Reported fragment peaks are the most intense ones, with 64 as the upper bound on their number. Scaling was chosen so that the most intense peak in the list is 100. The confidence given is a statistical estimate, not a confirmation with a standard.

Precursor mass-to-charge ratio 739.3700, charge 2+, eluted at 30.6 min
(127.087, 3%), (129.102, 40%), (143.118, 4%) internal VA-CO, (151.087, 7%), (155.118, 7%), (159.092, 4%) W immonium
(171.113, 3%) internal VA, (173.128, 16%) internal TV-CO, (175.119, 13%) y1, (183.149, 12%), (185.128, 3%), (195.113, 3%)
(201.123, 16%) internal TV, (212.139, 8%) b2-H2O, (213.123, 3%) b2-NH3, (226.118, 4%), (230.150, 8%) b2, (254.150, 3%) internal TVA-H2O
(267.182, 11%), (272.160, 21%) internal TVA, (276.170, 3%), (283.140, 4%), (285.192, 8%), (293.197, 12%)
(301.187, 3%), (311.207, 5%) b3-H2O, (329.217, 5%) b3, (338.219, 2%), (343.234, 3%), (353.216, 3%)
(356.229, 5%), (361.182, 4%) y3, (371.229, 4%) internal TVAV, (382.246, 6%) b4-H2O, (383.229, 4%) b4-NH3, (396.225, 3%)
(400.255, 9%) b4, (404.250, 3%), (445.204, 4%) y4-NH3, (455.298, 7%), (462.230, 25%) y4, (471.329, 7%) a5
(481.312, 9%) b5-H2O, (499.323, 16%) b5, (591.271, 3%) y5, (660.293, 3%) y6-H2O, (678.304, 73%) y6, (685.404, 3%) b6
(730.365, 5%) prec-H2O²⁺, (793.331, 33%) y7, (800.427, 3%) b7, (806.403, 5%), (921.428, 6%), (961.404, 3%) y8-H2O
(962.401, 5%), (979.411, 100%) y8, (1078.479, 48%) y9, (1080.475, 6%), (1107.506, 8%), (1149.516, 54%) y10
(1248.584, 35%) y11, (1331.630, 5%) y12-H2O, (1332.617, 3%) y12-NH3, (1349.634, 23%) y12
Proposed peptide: KTVAVWDSETGER (99%)
Monoisotopic mass: 1476.7209 Da; Share of listed intensity explained: 77%; Source protein: U5 small nuclear ribonucleoprotein 40 kDa protein (SNRNP40, Q96DI7); Neutral mass: 1476.725 Da; Residues the ladder does not order: G11-E12

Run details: Taxonomy: Homo sapiens. Fragmentation by HCD.